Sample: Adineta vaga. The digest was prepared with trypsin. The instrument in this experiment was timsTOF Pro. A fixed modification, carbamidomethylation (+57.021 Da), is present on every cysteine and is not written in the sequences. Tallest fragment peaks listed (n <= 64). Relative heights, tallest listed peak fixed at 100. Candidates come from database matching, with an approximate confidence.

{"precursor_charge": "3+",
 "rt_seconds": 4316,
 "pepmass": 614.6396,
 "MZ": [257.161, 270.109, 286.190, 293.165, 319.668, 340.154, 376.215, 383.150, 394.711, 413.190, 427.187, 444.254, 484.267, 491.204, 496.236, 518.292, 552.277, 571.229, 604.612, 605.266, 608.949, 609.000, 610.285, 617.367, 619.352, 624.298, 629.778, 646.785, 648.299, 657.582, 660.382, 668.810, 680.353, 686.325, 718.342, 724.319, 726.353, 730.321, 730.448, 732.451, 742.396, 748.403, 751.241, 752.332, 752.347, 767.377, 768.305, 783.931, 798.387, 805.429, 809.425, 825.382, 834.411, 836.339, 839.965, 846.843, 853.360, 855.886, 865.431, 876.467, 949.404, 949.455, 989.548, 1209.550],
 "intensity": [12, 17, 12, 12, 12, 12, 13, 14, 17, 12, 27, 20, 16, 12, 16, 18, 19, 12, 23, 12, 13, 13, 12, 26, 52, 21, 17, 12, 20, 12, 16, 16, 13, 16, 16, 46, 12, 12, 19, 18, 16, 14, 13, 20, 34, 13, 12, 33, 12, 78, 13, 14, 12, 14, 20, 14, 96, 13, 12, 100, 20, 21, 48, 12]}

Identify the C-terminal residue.
Lysine, K.

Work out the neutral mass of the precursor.
Using (m/z − 1.00728) × 3, the mass is 1840.897 Da.

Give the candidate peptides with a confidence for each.
MHNINNELAWMEVLK - firm, 99%

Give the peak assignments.
383.15 → b3
394.71 → y6-NH3++
427.19 → b7++
496.24 → b4
610.29 → b5
619.35 → y5
668.81 → b11-H2O++
724.32 → b6
805.43 → y6
836.34 → b7-NH3
853.36 → b7
876.47 → y7
989.55 → y8

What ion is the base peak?
m/z 876.467 represents y7, namely the last 7 residues (AWMEVLK), charge 1+.

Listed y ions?
y5, y6, y7 and y8.